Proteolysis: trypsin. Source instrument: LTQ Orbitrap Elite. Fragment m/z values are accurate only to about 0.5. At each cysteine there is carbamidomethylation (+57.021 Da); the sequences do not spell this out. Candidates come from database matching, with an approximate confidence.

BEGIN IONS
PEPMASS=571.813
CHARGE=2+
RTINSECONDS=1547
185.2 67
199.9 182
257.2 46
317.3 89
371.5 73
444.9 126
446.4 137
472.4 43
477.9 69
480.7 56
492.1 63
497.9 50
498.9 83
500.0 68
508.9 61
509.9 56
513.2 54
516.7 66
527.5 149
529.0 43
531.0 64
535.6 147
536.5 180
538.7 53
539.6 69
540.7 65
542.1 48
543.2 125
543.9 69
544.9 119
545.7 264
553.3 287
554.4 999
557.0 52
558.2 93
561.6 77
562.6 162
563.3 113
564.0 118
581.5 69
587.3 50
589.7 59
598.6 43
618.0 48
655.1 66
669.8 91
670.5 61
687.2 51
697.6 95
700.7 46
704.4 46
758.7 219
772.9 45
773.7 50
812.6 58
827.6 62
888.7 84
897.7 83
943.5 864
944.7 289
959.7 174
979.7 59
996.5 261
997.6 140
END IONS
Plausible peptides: {"AQGQNVVEAVK": "99%"}
Explained intensity: 37% | Bonds covered: 8 of 10 | Precursor neutral mass: 1141.611 Da | Residues whose order the peaks leave open: N5-V7
Peak annotations:
mz,ion
199.9,b2
257.2,b3
317.3,y3
446.4,y4
472.4,y9^2
527.5,y5-H2O or y10-H2O^2
536.5,y10^2
581.5,b6-NH3
697.6,b7
758.7,y7
897.7,b9
943.5,y9
944.7,y9 iso1
996.5,b10
997.6,b10 iso1